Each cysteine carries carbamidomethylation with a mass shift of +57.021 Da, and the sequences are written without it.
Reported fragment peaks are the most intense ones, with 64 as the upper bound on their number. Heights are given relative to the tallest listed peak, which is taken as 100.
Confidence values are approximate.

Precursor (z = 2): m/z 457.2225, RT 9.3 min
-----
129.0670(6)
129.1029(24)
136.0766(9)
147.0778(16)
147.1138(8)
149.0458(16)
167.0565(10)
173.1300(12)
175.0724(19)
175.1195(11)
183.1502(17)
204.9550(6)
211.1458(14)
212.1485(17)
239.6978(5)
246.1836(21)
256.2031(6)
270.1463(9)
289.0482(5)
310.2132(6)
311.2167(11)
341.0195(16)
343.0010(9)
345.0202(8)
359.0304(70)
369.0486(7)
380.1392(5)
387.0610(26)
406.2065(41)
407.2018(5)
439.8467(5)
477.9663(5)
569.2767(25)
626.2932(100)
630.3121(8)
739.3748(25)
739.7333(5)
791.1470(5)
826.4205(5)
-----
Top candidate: SSLGYGSSR (0.99)
Molecular formula: C37H60N12O15
Matched intensity: 42%
Bonds covered: 6 of 8
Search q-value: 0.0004
Neutral mass: 912.430 Da
Order not fixed by the main ion series: G6-S8
Peak labels: 136.0766 (Imm-Y), 147.0778 (a2), 175.0724 (b2), 175.1195 (y1), 270.1463 (b3-H2O), 406.2065 (y4), 569.2767 (y5), 626.2932 (y6), 739.3748 (y7), 826.4205 (y8)

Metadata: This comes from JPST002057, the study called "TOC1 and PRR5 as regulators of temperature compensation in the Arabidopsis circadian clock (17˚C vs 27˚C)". The sample material stems from Arabidopsis thaliana. The digesting enzyme was trypsin. Recorded with HCD fragmentation (instrument: Orbitrap Exploris 480).